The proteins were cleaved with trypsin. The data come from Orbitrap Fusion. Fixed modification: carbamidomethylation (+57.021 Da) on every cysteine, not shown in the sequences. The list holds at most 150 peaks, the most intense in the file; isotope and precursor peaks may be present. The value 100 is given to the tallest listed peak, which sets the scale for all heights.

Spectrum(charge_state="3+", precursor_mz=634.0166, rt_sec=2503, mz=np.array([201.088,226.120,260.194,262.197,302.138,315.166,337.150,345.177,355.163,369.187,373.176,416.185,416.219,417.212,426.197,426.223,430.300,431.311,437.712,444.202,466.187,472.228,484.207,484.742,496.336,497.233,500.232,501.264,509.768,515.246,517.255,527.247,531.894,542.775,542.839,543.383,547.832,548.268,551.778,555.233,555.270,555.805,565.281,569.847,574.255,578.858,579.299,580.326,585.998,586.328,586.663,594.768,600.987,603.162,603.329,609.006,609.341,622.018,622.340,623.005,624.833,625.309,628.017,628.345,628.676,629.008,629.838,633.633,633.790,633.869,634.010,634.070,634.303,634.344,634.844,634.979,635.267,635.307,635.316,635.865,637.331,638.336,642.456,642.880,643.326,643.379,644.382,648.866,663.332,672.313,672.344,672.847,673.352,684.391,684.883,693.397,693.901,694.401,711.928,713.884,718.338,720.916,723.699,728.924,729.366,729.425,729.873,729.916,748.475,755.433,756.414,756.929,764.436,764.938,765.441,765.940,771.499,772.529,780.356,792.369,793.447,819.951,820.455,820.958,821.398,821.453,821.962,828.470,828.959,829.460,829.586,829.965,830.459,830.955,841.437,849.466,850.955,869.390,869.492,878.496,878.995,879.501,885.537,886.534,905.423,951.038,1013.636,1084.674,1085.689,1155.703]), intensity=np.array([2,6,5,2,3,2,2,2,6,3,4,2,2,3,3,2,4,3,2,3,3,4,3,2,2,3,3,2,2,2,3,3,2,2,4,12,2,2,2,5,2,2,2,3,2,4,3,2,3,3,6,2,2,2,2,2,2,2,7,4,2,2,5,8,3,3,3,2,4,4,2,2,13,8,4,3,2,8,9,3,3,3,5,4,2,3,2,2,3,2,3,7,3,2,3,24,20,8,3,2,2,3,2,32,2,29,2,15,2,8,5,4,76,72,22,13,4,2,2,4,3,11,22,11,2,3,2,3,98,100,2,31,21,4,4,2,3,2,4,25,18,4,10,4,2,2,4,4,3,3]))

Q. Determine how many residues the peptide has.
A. It contains 19 residues.

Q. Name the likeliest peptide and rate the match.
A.
  GSVEAATEAAKNEVLGLLK (almost certain, 99%)

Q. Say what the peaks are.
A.
260.194  y2
430.300  y4
543.383  y5
642.456  y6
771.499  y7
885.537  y8
1013.636  y9
1084.674  y10
542.839  y10²⁺
1155.703  y11
642.880  y12²⁺
693.397  y13²⁺
728.924  y14²⁺
764.436  y15²⁺
828.959  y16²⁺
878.496  y17²⁺
585.998  y17³⁺
373.176  b4
444.202  b5
515.246  b6
565.281  b12²⁺
569.847  y11-NH3²⁺
684.391  y13-H2O²⁺
684.883  y13-NH3²⁺
755.433  y15-H2O²⁺
819.951  y16-H2O²⁺
820.455  y16-NH3²⁺
869.492  y17-H2O²⁺
226.120  b3-H2O
355.163  b4-H2O
426.197  b5-H2O
497.233  b6-H2O
869.390  b10-H2O
345.177  a4
628.017  parent-H2O³⁺
628.345  parent-NH3³⁺
201.088  internal EA
586.328  y17³⁺ isotope
628.676  parent-NH3³⁺ isotope
629.008  parent-NH3³⁺ 2nd isotope
643.379  y12²⁺ isotope
693.901  y13²⁺ isotope
694.401  y13²⁺ 2nd isotope
729.425  y14²⁺ isotope
764.938  y15²⁺ isotope
765.441  y15²⁺ 2nd isotope
765.940  y15²⁺ 3rd isotope
820.958  y16-NH3²⁺ isotope
821.453  y16-NH3²⁺ 2nd isotope
821.962  y16-NH3²⁺ 3rd isotope
829.460  y16²⁺ isotope
829.965  y16²⁺ 2nd isotope
878.995  y17²⁺ isotope
879.501  y17²⁺ 2nd isotope
886.534  y8 isotope